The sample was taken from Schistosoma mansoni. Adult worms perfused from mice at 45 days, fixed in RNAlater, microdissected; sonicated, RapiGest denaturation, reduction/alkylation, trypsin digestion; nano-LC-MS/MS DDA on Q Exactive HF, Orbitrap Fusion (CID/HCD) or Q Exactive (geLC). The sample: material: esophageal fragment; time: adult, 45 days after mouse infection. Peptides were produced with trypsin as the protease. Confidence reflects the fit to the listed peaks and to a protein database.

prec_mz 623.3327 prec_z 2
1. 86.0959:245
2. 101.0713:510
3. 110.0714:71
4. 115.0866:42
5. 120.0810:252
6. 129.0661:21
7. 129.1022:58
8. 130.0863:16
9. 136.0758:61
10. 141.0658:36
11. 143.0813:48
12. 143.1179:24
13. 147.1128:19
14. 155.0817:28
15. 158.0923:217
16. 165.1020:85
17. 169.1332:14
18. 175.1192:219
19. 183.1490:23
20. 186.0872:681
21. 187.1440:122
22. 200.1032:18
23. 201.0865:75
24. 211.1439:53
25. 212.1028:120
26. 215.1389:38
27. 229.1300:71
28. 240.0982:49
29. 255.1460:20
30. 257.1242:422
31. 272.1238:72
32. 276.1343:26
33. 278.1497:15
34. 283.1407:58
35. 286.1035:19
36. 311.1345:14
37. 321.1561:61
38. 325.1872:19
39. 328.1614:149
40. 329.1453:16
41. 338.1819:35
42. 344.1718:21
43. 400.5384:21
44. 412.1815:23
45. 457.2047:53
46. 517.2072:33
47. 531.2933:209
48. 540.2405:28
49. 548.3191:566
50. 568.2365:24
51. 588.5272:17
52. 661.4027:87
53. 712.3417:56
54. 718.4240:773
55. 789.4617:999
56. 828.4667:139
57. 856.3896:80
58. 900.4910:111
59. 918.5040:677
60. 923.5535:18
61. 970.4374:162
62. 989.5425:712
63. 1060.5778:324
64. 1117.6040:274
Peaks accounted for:
* 175.1192 = y1 +R
* 338.1819 = y2 +Y
* 548.3191 = y4 +PL
* 661.4027 = y5 +L
* 718.4240 = y6 +G
* 789.4617 = y7 +A
* 918.5040 = y8 +E
* 989.5425 = y9 +A
* 1060.5778 = y10 +A
* 1117.6040 = y11 +G
* 129.0661 = b1 +(cam)-A
* 186.0872 = b2 +G
* 257.1242 = b3 +A
* 328.1614 = b4 +A
* 457.2047 = b5 +E
* 321.1561 = y2-NH3
* 531.2933 = y4-NH3
* 900.4910 = y8-H2O
* 101.0713 = a1
* 158.0923 = a2
* 229.1300 = a3
* 115.0866 = int AA-CO
* 143.0813 = int AA
* 183.1490 = int LP-CO
* 200.1032 = int GAA
* 201.0865 = int AE
* 211.1439 = int LP
* 272.1238 = int AAE
* 329.1453 = int GAAE
* 86.0959 = immonium L/I
* 136.0758 = immonium Y
Proposed sequence: (cam)-AGAAEAGLPLYR
Confidence in the match: high
Modifications: carbamidomethylation on the N-terminus | Elemental formula: C55H88N16O17 | Monoisotopic mass: 1244.6513 Da | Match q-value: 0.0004 | From protein: Enolase (ENO, Q27877) | Protein positions: 121-132 | Taxon: Schistosoma mansoni | Measured neutral mass: 1244.651 Da